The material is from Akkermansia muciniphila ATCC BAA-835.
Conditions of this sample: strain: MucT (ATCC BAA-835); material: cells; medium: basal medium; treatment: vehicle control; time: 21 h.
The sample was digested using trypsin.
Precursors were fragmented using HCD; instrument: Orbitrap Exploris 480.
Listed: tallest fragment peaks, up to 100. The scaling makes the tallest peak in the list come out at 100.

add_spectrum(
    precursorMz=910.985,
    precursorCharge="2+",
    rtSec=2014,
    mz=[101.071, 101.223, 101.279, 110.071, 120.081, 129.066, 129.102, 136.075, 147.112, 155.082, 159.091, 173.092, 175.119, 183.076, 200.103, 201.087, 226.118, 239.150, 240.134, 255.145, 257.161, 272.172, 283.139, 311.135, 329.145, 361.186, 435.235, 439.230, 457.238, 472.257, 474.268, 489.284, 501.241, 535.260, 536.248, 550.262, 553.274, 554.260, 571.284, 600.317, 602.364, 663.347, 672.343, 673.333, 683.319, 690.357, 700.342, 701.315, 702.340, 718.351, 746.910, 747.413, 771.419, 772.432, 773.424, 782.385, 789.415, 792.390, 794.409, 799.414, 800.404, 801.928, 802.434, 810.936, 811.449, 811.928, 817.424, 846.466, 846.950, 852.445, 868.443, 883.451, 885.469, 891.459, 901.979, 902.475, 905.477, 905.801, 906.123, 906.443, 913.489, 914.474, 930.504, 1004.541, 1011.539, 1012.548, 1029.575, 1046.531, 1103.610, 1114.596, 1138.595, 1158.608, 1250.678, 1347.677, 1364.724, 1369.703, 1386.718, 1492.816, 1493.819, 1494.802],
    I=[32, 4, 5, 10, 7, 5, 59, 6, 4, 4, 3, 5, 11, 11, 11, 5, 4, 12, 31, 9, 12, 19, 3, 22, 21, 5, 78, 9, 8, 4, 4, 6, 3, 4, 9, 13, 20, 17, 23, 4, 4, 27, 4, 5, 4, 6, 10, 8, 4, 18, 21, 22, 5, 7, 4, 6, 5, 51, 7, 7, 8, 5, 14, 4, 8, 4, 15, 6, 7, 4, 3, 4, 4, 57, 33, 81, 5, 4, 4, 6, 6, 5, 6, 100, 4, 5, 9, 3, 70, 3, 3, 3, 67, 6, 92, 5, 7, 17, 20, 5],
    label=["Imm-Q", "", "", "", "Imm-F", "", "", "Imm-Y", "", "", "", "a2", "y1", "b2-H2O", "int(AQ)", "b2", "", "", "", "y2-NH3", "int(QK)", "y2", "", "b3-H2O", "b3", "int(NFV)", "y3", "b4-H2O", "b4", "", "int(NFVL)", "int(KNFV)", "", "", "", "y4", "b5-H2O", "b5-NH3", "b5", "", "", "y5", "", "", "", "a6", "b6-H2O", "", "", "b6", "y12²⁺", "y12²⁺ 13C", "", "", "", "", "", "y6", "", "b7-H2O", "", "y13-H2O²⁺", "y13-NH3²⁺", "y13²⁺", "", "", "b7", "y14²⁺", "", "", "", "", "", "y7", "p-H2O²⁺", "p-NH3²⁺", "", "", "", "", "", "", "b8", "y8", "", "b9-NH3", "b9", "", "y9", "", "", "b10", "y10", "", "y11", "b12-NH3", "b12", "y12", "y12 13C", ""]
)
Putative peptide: EAQKNFVLVELDYPR (very high, 99%)
Formula: C83H129N21O25
Calculated monoisotopic mass: 1819.9468 Da
Share of listed intensity explained: 78%
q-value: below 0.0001
Stretches of unproven order: none